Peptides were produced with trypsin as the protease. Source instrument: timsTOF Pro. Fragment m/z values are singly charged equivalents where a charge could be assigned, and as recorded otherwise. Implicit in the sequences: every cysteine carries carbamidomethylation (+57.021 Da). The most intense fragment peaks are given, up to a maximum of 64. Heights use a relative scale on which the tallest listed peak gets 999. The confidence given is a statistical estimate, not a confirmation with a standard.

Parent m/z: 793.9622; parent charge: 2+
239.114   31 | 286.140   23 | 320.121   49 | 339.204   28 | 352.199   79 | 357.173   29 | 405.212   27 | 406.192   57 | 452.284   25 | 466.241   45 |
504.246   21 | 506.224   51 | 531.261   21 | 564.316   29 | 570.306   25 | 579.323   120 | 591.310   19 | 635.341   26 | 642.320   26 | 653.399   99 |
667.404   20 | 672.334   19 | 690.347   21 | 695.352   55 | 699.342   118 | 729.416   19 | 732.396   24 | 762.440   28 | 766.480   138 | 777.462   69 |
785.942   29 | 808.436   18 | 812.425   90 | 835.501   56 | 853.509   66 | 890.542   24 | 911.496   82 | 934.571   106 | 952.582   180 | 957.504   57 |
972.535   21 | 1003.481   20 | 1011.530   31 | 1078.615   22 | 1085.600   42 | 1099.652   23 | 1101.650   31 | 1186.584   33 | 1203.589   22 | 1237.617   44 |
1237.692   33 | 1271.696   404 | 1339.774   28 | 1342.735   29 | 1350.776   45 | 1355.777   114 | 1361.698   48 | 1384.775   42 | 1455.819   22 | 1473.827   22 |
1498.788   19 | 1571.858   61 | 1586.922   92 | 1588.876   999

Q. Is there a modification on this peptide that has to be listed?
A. None.

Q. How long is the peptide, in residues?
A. Its length is 15 residues.

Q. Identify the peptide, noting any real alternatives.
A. SVKPQILSVFGDIAL
Match probability: 0.99

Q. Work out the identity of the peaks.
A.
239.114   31 ? | 286.140   23 internal GDI | 320.121   49 internal FGD | 339.204   28 internal PQI | 352.199   79 ? | 357.173   29 ? | 405.212   27 ? | 406.192   57 ? | 452.284   25 internal PQIL | 466.241   45 ? |
504.246   21 ? | 506.224   51 ? | 531.261   21 ? | 564.316   29 ? | 570.306   25 ? | 579.323   120 ? | 591.310   19 ? | 635.341   26 y6+ | 642.320   26 ? | 653.399   99 b6+ |
667.404   20 ? | 672.334   19 ? | 690.347   21 ? | 695.352   55 ? | 699.342   118 ? | 729.416   19 ? | 732.396   24 ? | 762.440   28 ? | 766.480   138 b7+ | 777.462   69 ? |
785.942   29 ? | 808.436   18 ? | 812.425   90 ? | 835.501   56 b8-H2O+ | 853.509   66 b8+ | 890.542   24 ? | 911.496   82 ? | 934.571   106 b9-H2O+ | 952.582   180 b9+ | 957.504   57 ? |
972.535   21 ? | 1003.481   20 ? | 1011.530   31 ? | 1078.615   22 ? | 1085.600   42 ? | 1099.652   23 b10+ | 1101.650   31 ? | 1186.584   33 ? | 1203.589   22 ? | 1237.617   44 ? |
1237.692   33 ? | 1271.696   404 b12+ | 1339.774   28 ? | 1342.735   29 ? | 1350.776   45 ? | 1355.777   114 ? | 1361.698   48 ? | 1384.775   42 b13+ | 1455.819   22 b14+ | 1473.827   22 ? |
1498.788   19 ? | 1571.858   61 ? | 1586.922   92 precursor+ | 1588.876   999 ?

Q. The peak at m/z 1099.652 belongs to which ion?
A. m/z 1099.652 is b10+: the first 10 residues (SVKPQILSVF), charge 1+.

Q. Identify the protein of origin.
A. Importin subunit beta-1 (Kpnb1, P70168), residues 708 to 722.

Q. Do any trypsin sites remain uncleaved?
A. No missed cleavages.

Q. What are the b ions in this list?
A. b6, b7, b8, b9, b10, b12, b13 and b14.